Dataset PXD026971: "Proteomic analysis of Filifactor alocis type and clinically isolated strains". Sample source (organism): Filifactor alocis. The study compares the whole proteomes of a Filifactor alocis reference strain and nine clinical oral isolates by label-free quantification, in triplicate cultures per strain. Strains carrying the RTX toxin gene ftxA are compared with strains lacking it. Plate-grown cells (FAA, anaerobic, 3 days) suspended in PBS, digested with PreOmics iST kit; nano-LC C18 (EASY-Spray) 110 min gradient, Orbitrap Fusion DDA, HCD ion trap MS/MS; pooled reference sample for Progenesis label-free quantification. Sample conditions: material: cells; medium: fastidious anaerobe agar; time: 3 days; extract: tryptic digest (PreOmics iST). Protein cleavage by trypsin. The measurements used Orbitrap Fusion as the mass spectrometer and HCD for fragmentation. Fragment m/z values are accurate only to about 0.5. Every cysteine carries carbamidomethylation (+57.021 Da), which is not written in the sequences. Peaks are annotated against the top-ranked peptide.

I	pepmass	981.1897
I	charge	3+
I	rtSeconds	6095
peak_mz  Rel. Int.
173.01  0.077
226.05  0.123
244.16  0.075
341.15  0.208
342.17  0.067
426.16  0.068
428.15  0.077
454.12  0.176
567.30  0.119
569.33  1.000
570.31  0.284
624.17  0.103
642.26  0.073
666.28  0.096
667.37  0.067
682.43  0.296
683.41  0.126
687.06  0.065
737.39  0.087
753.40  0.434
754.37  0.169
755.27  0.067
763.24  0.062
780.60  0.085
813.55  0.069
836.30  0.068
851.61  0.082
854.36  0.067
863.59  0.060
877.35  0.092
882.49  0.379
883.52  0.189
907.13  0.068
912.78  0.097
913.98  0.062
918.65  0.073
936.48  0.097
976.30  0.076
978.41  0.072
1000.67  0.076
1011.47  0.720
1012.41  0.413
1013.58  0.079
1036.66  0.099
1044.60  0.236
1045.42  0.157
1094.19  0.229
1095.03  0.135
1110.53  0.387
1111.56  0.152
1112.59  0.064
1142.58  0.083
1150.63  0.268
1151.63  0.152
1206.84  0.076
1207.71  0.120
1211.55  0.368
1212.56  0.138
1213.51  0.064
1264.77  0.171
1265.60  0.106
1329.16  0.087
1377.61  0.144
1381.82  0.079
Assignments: 569.33 [y5] | 682.43 [y6] | 753.40 [y7] | 882.49 [y8] | 1011.47 [y9] | 1110.53 [y10] | 1211.55 [y11] | 1381.82 [y13] | 1044.60 [y19++] | 1094.19 [y20++] | 1150.63 [y21++] | 1264.77 [y23++] | 1329.16 [y24++] | 1377.61 [y25++] | 918.65 [y25+++] | 642.26 [b6] | 854.36 [b8] | 780.60 [b14++] | 813.55 [y15-H2O++] | 978.41 [y18-H2O++] | 624.17 [b6-H2O] | 737.39 [b7-H2O] | 836.30 [b8-H2O] | 570.31 [y5 isotope] | 683.41 [y6 isotope] | 754.37 [y7 isotope] | 883.52 [y8 isotope] | 1012.41 [y9 isotope] | 1111.56 [y10 isotope] | 1212.56 [y11 isotope]
Peptide: TSPQDILVNSDKFDGLTVEEAIPAIIR, probability 99%
Mods: none; Theoretical neutral mass: 2940.5444 Da; Bonds covered: 14 of 26; Stretches of unproven order: T1-S2, D5-I6, N9-D14, G15-L16, P23-R27